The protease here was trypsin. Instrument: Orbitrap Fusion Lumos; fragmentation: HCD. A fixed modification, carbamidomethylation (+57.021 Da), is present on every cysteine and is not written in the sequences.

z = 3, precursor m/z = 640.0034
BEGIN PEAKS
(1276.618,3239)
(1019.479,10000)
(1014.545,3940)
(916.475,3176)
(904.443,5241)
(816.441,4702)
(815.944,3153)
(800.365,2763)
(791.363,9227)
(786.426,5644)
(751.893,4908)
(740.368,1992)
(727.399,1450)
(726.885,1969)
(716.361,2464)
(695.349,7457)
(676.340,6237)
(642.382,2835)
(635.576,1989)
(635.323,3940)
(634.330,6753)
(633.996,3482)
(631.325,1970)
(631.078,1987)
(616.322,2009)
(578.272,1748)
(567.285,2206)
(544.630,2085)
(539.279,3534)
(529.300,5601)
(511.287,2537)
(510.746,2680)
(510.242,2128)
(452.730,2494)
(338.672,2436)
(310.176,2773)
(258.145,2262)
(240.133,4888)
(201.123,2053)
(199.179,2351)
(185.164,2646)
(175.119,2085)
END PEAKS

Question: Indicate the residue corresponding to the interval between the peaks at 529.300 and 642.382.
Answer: The spacing of 113.082 matches leucine or isoleucine (L/I), whose residue mass is 113.084.

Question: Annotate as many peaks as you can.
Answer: 310.176 y(2) +YK | 539.279 y(4) +TQ | 676.340 y(5) +H | 338.672 y(5)^2+ | 791.363 y(6) +D | 904.443 y(7) +I | 452.730 y(7)^2+ | 1019.479 y(8) +D | 510.242 y(8)^2+ | 1276.618 y(11) +GSI | 695.349 y(12)^2+ +L | 751.893 y(13)^2+ +L | 815.944 y(14)^2+ +K | 616.322 y(16)^3+ +SE | 529.300 b(5) | 642.382 b(6) +L | 786.426 b(8) +GS | 1014.545 b(10) +ID | 511.287 b(5)-18 | 633.996 precursor-18^3+ | 634.330 precursor-17^3+ | 201.123 SI internal | 240.133 EK-18 internal | 258.145 EK internal | 510.746 y(8)^2+ 13C | 816.441 y(14)^2+ 13C

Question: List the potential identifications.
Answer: ASEKLLGSIDIDHTQYK - near certain